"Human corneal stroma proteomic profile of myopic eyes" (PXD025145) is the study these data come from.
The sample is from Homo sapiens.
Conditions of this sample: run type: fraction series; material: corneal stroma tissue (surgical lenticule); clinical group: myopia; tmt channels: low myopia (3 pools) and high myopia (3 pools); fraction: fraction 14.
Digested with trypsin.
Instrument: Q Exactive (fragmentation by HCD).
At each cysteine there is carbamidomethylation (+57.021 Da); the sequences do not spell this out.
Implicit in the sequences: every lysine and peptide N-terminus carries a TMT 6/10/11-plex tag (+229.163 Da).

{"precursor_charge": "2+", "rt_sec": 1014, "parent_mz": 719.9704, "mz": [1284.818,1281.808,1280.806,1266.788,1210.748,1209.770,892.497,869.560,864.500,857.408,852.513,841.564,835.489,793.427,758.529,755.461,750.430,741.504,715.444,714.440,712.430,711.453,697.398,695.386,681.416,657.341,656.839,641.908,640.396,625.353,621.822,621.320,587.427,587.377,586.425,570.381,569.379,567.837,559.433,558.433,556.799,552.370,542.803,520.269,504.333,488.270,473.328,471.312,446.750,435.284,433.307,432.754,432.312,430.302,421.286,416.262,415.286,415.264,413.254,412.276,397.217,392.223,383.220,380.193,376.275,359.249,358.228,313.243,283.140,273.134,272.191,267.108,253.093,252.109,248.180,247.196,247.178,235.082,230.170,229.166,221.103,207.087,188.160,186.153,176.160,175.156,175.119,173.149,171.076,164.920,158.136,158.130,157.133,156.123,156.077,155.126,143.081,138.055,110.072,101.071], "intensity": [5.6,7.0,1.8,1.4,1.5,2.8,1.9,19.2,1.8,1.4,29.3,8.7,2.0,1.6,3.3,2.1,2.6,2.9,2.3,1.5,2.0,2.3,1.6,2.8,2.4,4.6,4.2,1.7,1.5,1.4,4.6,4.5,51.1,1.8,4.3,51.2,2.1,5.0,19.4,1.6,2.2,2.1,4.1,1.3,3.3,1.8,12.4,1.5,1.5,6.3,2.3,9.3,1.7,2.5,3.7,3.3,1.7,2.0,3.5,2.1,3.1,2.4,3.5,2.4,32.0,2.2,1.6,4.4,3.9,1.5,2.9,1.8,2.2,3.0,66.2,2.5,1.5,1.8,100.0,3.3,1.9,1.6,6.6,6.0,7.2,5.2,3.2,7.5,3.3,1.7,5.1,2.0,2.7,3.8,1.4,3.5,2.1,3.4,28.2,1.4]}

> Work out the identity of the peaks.
imm Q (101.07); intact tag (230.17); PGQ internal (283.14); y_1-NH3 (359.25); y_1 (376.28); PGQP internal (380.19); b_4++ (435.28); y_2 (473.33); y_3-H2O (552.37); a_1 (559.43); y_3 (570.38); b_1 (587.43); y_4-NH3 (681.42); precursor-NH3++ (711.45); b_3 (741.50); y_5 (755.46); y_6-NH3 (835.49); a_4 (841.56); y_6 (852.51); b_4 (869.56)

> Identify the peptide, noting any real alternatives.
KPGQPPK (almost certain, 99%)

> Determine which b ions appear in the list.
b1, b3 and b4.

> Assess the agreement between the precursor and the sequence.
Theoretical m/z = 719.9711, thus error = -1.0 ppm.

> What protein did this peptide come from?
Immunoglobulin kappa variable 4-1 (IGKV4-1, P06312), residues 65 to 71.

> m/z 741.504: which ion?
The annotation at m/z 741.504 is b_3, which stands for the first 3 residues (KPG), charge 1+.